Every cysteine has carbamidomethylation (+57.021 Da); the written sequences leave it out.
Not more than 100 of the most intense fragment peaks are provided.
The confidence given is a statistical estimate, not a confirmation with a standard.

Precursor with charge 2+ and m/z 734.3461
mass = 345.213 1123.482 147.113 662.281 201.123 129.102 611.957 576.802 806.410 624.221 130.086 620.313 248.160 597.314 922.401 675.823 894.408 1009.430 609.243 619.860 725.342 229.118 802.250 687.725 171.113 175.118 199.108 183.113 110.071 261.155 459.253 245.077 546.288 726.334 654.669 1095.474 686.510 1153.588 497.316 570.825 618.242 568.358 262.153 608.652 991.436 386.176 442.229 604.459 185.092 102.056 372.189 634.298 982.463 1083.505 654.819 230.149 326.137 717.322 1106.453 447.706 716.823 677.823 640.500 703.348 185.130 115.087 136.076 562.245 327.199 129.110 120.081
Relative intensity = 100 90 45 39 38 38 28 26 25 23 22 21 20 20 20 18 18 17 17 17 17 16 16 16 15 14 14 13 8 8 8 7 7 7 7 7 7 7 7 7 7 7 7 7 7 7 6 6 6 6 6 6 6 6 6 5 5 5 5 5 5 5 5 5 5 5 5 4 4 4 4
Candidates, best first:
1) GGN[Deamidated]RFEPYSNPTK (90%)
Elemental formula: C64H94N18O22; Theoretical neutral mass: 1466.6790 Da; Explained intensity: 54%; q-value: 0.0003; Taxon: Mus musculus; Observed mass: 1466.678 Da; Order not shown by the fragments: G1-R4, F5-E6, P7-Y8
Ions assigned: {"y1 +K": 147.113, "y2 +T": 248.160, "y3 +P": 345.213, "y4 +N": 459.253, "y5 +S": 546.288, "y7 +PY": 806.410, "b4": 386.176, "b6 +FE": 662.281, "b8 +PY": 922.401, "b9 +S": 1009.430, "b10 +N": 1123.482, "b10 2+": 562.245, "y1-H2O": 129.102, "y1-NH3": 130.086, "y2-H2O": 230.149, "y3-H2O": 327.199, "y4-NH3": 442.229, "b9-H2O": 991.436, "b10-NH3": 1106.453, "a6": 634.298, "a8": 894.408, "precursor-H2O 2+": 725.342, "int. PT-CO": 171.113, "int. PT": 199.108, "immonium E": 102.056, "immonium F": 120.081, "immonium Y": 136.076}

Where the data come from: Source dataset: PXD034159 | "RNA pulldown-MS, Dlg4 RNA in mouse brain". This sample is of Mus musculus origin. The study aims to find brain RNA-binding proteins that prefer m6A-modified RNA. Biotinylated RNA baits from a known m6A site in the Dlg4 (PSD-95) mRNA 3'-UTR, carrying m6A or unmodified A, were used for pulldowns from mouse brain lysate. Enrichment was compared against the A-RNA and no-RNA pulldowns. Sample details: material: brain lysate; extract: RNA pulldown eluate (biotin elution). The digestion used trypsin. The mass spectrometer was Q Exactive HF.